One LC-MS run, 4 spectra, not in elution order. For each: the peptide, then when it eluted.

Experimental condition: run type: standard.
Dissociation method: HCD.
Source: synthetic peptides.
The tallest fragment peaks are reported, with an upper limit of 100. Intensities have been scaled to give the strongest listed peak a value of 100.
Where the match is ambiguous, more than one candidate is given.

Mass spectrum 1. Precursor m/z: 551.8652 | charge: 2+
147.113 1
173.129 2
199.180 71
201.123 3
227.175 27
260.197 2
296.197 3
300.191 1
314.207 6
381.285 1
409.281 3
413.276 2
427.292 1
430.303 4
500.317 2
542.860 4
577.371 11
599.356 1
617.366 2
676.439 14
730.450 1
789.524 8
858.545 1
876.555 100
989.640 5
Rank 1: LISLVFGLLK
Chance of being right: 99%
Identified fragments: 147.113: y1, 173.129: int(IS-CO), 199.180: a2, 201.123: int(IS), 227.175: b2, 260.197: y2, 296.197: b3-H2O, 300.191: int(SLV), 314.207: b3, 409.281: b4-H2O, 413.276: y4-NH3, 427.292: b4, 430.303: y4, 542.860: prec-H2O^2, 577.371: y5, 676.439: y6, 730.450: b7, 789.524: y7, 858.545: y8-H2O, 876.555: y8, 989.640: y9
Recorded at 58.7 min

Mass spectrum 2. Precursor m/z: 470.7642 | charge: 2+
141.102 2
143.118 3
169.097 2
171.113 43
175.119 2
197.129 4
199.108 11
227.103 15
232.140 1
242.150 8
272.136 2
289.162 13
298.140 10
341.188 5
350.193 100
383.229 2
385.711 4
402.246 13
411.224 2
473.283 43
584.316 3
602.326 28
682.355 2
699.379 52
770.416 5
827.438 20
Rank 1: LGAPEALGGR
Chance of being right: 99%
Identified fragments: 141.102: int(AP-CO), 143.118: a2, 169.097: int(AP), 171.113: b2, 175.119: y1, 199.108: int(PE-CO), 227.103: int(PE), 232.140: y2, 242.150: b3, 272.136: y3-NH3, 289.162: y3, 298.140: int(APE), 341.188: y7-H2O^2, 350.193: y7^2, 385.711: y8^2, 402.246: y4, 411.224: int(PEAL), 473.283: y5, 584.316: y6-H2O, 602.326: y6, 682.355: y7-NH3, 699.379: y7, 770.416: y8, 827.438: y9
Recorded at 25.9 min

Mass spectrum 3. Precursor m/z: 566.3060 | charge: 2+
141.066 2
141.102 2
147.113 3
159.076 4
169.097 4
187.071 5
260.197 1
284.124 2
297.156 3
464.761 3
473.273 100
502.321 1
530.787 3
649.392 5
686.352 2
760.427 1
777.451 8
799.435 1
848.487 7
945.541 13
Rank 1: ADPAQFELLK
Chance of being right: 99%
Identified fragments: 141.102: int(PA-CO), 147.113: y1, 159.076: a2, 169.097: int(PA), 187.071: b2, 260.197: y2, 284.124: b3, 297.156: int(PAQ), 464.761: y8-NH3^2, 473.273: y8^2, 502.321: y4, 530.787: y9^2, 649.392: y5, 686.352: int(PAQFEL), 760.427: y6-NH3, 777.451: y6, 848.487: y7, 945.541: y8
Recorded at 39.3 min

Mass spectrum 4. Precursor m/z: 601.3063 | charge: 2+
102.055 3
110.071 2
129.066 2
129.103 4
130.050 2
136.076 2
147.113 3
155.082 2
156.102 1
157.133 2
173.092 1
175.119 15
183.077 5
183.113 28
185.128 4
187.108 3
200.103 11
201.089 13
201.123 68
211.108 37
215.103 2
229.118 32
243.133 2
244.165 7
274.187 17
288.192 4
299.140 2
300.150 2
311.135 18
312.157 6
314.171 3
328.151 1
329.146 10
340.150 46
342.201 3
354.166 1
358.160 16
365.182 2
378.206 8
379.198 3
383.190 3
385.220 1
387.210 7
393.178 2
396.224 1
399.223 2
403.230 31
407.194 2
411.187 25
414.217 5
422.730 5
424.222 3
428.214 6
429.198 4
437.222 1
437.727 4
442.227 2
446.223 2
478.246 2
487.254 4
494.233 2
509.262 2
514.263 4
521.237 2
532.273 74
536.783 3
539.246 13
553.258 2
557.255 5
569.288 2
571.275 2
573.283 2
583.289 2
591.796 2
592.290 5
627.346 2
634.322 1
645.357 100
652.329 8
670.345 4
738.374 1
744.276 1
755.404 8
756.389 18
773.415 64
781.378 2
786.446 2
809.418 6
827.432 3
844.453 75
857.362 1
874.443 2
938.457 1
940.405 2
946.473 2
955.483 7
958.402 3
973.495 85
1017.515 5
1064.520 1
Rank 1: EVEAQLEEVR
Chance of being right: 99%
Identified fragments: 102.055: a1, 175.119: y1, 200.103: int(AQ), 201.123: a2, 211.108: b2-H2O, 229.118: b2, 243.133: int(LE), 274.187: y2, 311.135: int(EAQ-H2O), 329.146: int(EAQ), 340.150: b3-H2O, 358.160: b3, 378.206: y6-H2O^2, 385.220: y3-H2O, 387.210: y6^2, 403.230: y3, 411.187: b4-H2O, 414.217: y7-NH3^2, 422.730: y7^2, 428.214: int(VEAQ), 429.198: b4, 442.227: int(EAQL), 478.246: y8-H2O^2, 487.254: y8^2, 514.263: y4-H2O, 532.273: y4, 536.783: y9^2, 539.246: b5-H2O, 557.255: b5, 627.346: y5-H2O, 645.357: y5, 652.329: b6-H2O, 670.345: b6, 755.404: y6-H2O, 756.389: y6-NH3, 773.415: y6, 781.378: b7-H2O, 827.432: y7-NH3, 844.453: y7, 955.483: y8-H2O, 973.495: y8
Recorded at 27.7 min